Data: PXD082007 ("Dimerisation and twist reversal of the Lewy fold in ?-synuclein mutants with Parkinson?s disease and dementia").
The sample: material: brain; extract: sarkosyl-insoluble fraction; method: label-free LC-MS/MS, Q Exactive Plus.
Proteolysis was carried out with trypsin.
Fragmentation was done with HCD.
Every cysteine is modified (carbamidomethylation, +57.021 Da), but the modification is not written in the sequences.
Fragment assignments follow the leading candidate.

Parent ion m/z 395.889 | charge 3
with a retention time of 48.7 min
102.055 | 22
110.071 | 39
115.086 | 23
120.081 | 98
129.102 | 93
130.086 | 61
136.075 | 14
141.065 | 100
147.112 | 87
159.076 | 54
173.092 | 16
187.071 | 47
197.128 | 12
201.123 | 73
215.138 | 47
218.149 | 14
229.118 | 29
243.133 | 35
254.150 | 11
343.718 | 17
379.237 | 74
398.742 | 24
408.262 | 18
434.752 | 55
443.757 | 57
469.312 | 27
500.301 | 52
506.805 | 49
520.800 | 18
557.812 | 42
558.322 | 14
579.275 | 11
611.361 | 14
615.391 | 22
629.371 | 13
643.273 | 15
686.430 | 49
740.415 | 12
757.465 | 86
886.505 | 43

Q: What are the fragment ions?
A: 147.112: y1 +K; 218.149: y2 +A; 615.391: y5 +QRL; 686.430: y6 +A; 343.718: y6++; 757.465: y7 +A; 379.237: y7++; 886.505: y8 +E; 443.757: y8++; 500.301: y9++ +L; 557.812: y10++ +D; 187.071: b2 +AD; 129.102: y1-H2O; 130.086: y1-NH3; 201.123: y2-NH3; 434.752: y8-H2O++; 159.076: a2; 215.138: int(LE-CO); 229.118: int(DL); 243.133: int(LE); 102.055: E immonium

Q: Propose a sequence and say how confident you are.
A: ADLEAAQRLAK [near certain]

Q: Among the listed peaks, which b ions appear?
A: b2.

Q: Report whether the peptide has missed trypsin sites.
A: 1; cleavage was missed after R8.

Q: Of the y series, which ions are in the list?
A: y1, y2, y5, y6, y7, y8, y9 and y10.

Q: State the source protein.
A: PH and SEC7 domain-containing protein 1 (PSD, A5PKW4), residues 553 to 563.